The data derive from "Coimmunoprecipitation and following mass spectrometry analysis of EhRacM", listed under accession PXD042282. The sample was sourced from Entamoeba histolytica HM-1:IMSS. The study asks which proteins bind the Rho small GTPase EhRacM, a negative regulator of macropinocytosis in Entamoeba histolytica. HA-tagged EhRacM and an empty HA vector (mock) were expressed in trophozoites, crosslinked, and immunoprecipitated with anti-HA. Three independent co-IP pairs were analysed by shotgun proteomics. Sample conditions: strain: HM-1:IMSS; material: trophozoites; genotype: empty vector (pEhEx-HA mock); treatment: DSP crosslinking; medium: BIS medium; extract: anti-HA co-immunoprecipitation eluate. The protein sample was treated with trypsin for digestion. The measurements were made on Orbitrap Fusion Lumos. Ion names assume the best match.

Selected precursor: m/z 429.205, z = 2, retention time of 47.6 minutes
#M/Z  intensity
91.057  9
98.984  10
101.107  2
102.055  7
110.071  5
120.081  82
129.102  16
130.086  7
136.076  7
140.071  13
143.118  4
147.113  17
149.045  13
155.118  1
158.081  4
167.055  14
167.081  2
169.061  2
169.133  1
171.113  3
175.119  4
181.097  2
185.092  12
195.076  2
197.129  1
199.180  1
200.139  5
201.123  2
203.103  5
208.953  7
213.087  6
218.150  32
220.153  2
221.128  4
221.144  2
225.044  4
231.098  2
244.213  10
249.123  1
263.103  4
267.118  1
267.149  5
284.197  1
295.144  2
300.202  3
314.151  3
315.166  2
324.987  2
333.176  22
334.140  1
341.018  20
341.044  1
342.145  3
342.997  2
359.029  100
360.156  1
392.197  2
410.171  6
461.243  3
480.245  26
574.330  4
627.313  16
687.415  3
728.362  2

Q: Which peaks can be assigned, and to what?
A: 147.11 -> y1, 218.15 -> y2, 333.18 -> y3, 480.25 -> y4, 627.31 -> y5, 728.36 -> y6, 231.10 -> b2, 129.10 -> y1-H2O, 130.09 -> y1-NH3, 200.14 -> y2-H2O, 201.12 -> y2-NH3, 315.17 -> y3-H2O, 213.09 -> b2-H2O, 360.16 -> b3-H2O, 102.06 -> a1, 203.10 -> a2, 221.13 -> internal TF-CO, 249.12 -> internal TF, 263.10 -> internal FD, 267.15 -> internal FF-CO, 295.14 -> internal FF, 334.14 -> internal FDA, 410.17 -> internal FFD, 101.11 -> imm. K, 120.08 -> imm. F

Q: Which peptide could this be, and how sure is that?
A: ETFFDAK
Confidence: confident, 99%
Probable co-eluting peptide: GLLLQTGR [z=2] - 171.11 -> b2, 175.12 -> y1, 284.20 -> b3, 461.24 -> y4, 574.33 -> y5, 687.42 -> y6